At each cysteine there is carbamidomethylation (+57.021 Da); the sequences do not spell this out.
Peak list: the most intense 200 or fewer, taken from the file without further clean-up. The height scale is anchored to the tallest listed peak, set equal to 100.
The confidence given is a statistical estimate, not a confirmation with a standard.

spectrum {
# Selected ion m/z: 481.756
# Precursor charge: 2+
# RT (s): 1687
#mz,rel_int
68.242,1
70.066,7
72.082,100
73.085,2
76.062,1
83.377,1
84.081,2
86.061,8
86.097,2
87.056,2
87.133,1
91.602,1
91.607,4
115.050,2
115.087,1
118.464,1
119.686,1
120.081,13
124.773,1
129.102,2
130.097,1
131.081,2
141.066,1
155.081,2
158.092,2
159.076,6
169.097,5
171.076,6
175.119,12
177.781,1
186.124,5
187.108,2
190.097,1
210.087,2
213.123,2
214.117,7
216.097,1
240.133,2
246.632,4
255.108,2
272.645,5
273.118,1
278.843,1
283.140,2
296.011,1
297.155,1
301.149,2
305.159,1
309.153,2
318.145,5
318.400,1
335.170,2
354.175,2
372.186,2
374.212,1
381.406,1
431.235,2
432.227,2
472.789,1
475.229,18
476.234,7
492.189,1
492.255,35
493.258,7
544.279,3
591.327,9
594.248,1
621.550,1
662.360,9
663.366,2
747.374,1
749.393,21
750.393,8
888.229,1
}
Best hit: GGVSAVP[Oxidation]GFR (fair, 75%)
Precursor neutral mass: 961.497 Da
Annotated peaks: 72.082 -> V immonium, 492.255 -> y4, 749.393 -> y7, 475.229 -> y4-NH3, 120.081 -> F immonium, 175.119 -> y1, 662.360 -> y6, 591.327 -> y5, 750.393 -> y7 13C, 70.066 -> P immonium, 214.117 -> b3, 476.234 -> y4-NH3 13C, 493.258 -> y4 13C, 171.076 -> internal P[Oxidation]G, 159.076 -> internal SA, 318.145 -> internal P[Oxidation]GF, 169.097 -> internal VS-H2O, 186.124 -> a3, 187.108 -> internal VS, 663.366 -> y6 13C, 158.092 -> y1-NH3, 354.175 -> b5-H2O, 73.085 -> V immonium 13C, 301.149 -> b4, 115.050 -> b2, 131.081 -> internal SA-CO, 213.123 -> internal VP[Oxidation], 87.056 -> a2, 372.186 -> b5, 283.140 -> b4-H2O, 305.159 -> y2-NH3, 141.066 -> internal SA-H2O

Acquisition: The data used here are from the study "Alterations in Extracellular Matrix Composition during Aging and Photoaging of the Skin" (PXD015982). Source organism: Homo sapiens. Conditions of this sample: material: skin, forearm (sun-exposed); extract: insoluble ECM fraction (CNBr digest). Proteins were digested with trypsin. MS/MS on LTQ Orbitrap Velos, fragmentation by HCD.